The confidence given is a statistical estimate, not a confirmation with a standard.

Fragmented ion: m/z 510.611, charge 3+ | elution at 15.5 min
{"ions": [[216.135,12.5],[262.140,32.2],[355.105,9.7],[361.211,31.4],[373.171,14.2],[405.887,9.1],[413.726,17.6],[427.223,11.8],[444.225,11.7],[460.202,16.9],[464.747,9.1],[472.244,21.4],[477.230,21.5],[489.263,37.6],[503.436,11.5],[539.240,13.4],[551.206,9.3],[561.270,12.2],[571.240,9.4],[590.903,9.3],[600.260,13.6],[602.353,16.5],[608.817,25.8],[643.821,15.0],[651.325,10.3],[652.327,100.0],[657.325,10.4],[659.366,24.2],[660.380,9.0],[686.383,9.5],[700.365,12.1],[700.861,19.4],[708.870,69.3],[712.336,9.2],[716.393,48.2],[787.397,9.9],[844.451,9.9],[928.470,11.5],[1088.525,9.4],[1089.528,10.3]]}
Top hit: LLSKEDQGGIQVDK
Estimated confidence: 99%
PTMs: none
Elemental formula: C65H112N18O24
Share of listed intensity explained: 77%
Backbone bonds with an ion: 11 of 13
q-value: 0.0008
Protein: Uncharacterized protein LOC101498325 (LOC101498325, A0A3Q7XRS6)
Protein's organism: Cicer arietinum
Order not shown by the fragments: E5-D6, D13-K14
Peak annotations: y2 (262.140); y3 (361.211); y4 (489.263); y5 (602.353); y6 (659.366); y7 (716.393); y8 (844.451); y10 (1088.525); y11++ (608.817); y12++ (652.327); y13++ (708.870); b6 (686.383); b9 (928.470); b9++ (464.747); y4-NH3 (472.244); y8-H2O++ (413.726); y12-NH3++ (643.821); y13-NH3++ (700.365); b8-H2O++ (427.223); int(SK) (216.135); int(KED) (373.171); int(SKED) (460.202); y13-NH3++ iso1 (700.861); y10 iso1 (1089.528)

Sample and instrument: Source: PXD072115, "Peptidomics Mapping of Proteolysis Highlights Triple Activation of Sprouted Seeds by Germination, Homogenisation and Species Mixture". Endogenous peptides loaded on EvoTips; EvoSep One 30 samples-per-day method on a C18 Endurance column (15 cm), 44 min gradient; timsTOF Pro positive mode with TIMS and PASEF data-dependent acquisition, m/z 100-1700. MS instrument: timsTOF Pro.